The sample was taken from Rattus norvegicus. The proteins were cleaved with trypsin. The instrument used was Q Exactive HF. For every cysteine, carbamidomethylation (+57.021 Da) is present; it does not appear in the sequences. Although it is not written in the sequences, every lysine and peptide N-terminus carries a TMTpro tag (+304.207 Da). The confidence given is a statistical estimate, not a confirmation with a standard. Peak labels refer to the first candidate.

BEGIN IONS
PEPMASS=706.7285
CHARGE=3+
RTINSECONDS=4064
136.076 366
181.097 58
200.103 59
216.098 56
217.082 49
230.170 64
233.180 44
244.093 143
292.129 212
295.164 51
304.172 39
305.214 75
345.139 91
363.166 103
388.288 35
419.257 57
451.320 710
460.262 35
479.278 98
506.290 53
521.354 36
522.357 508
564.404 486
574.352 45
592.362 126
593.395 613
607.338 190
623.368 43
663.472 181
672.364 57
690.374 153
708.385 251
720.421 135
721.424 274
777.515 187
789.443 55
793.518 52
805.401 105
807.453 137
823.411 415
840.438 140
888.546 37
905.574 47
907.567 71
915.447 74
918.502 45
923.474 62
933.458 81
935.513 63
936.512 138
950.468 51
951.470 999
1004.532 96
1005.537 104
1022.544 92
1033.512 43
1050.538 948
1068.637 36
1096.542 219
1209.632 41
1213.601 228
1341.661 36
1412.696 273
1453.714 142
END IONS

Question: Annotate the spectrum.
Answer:
451.32 y_1
522.36 y_2
593.40 y_3
777.52 y_5
905.57 y_6
1068.64 y_7
419.26 b_1
506.29 b_2
607.34 b_3
708.39 b_4
823.41 b_5
951.47 b_6
1050.54 b_7
1213.60 b_8
1341.66 b_9
1412.70 b_10
888.55 y_6-17
690.37 b_4-18
805.40 b_5-18
933.46 b_6-18
1033.51 b_7-17
923.47 a_6
1022.54 a_7
200.10 int QA
216.10 int DQ-28
217.08 int TD
244.09 int DQ
292.13 int YQ
345.14 int TDQ
363.17 int YQA
136.08 immonium Y
305.21 cleaved tag

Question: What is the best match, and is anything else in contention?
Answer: NSTTDQVYQAIAAK
Confidence: 99%

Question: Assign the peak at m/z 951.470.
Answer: m/z 951.470: b_6, the first 6 residues (NSTTDQ), charge 1+.

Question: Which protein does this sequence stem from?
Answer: Sorting nexin-27 (Snx27, Q8K4V4), residues 292 to 305.

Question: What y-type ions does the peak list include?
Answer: y1, y2, y3, y5, y6 and y7.